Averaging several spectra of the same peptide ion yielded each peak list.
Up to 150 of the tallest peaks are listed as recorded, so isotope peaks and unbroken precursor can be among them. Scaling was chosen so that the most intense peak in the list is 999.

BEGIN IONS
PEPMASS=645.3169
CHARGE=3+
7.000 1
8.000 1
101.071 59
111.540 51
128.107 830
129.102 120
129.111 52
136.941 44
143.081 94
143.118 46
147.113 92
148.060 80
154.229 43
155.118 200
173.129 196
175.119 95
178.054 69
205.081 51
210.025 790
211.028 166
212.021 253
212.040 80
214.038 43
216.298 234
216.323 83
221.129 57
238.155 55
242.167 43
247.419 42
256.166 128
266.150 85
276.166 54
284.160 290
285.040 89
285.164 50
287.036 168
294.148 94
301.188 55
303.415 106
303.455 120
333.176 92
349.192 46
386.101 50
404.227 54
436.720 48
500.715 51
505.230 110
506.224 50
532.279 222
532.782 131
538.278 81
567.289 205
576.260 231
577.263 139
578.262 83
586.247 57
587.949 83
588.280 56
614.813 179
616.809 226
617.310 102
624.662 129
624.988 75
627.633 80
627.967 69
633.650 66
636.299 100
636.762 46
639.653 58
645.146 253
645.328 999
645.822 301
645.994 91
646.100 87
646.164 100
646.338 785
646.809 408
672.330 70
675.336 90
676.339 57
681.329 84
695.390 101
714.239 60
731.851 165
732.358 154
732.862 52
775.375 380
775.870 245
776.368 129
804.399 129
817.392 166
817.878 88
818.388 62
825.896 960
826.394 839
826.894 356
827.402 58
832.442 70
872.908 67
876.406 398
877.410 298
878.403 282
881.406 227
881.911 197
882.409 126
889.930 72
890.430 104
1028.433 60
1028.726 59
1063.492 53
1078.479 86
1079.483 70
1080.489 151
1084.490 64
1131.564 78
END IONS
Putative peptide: (+42.01)-IQTSTETGNQHKYQTR
Confidence: 99%
Molecular formula: C80H128N26O30
Calculated monoisotopic mass: 1932.9290 Da
Share of listed intensity explained: 38%
Backbone bonds with an ion: 13 of 15
Residues whose order the peaks leave open: G8-Q10
Labelled peaks:
101.071 immonium Q
128.107 a1
129.111 immonium R
175.119 y1
256.166 a2
266.150 b2-H2O
276.166 y2
284.160 b2
285.164 b2 13C
404.227 y3
567.289 y4
616.809 y10²⁺
617.310 y10²⁺ 13C
672.330 y11-H2O²⁺
681.329 y11²⁺
695.390 y5
731.851 y12²⁺
732.358 y12²⁺ 13C
732.862 y12²⁺ 13C2
775.375 y13²⁺
775.870 y13²⁺ 13C
776.368 y13²⁺ 13C2
825.896 y14²⁺
826.394 y14²⁺ 13C
826.894 y14²⁺ 13C2
827.402 y14²⁺ 13C3
832.442 y6
881.406 y15-NH3²⁺
881.911 y15-NH3²⁺ 13C
882.409 y15-NH3²⁺ 13C2
889.930 y15²⁺
890.430 y15²⁺ 13C
1084.490 b10-H2O
1131.564 y9

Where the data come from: The sample is from Escherichia coli. Fragmentation = HCD.